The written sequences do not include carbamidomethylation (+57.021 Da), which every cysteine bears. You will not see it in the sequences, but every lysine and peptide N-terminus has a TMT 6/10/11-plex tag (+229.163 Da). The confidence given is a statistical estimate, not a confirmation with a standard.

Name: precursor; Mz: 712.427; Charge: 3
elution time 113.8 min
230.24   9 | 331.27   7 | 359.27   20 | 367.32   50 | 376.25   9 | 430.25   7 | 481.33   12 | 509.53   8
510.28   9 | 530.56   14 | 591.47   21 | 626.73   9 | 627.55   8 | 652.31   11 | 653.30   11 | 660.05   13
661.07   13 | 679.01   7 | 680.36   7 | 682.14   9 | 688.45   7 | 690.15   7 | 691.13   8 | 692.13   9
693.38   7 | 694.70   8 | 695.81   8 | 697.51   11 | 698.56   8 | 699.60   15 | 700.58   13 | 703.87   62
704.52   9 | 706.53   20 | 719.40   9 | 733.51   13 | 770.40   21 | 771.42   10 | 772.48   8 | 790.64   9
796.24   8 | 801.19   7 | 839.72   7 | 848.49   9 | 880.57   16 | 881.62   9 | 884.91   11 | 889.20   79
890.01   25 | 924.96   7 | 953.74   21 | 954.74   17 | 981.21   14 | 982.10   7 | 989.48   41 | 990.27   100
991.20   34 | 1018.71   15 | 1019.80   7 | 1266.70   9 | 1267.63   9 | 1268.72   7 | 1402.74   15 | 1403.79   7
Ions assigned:
y1 +K	376.25
y2 +K	733.51
y2(2+)	367.32
y3 +D	848.49
y4(2+) +L	481.33
y5 +G	1018.71
y6(2+) +Y	591.47
y7(2+) +A	626.73
y9(2+) +AI	719.40
y13(2+)	889.20
b1 +E	359.27
b5	699.60
b6 +A	770.40
b12	1402.74
a1	331.27
precursor-H2O(3+)	706.53
b6 iso1	771.42
y5 iso1	1019.80
b12 iso1	1403.79
Top candidate: EPTAAAIAYGLDKK
Confidence in the match: 0.99
Not ruled out: none close
Molecular formula: C89[13C]12H166N19[15N]3O27 | Monoisotopic mass: 2134.2606 Da | Intensity explained: 35% | Cleavages seen: 10 of 13 | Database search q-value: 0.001 | Observed mass: 2134.259 Da | Peptide ends: one end was not made by the enzyme | Order not fixed by the main ion series: P2-A5

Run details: Taxon: Homo sapiens. Digestion of the proteins employed trypsin. Spectra from Orbitrap Fusion, fragmentation method CID. MS2 resolution: low (0.5 m/z tolerance).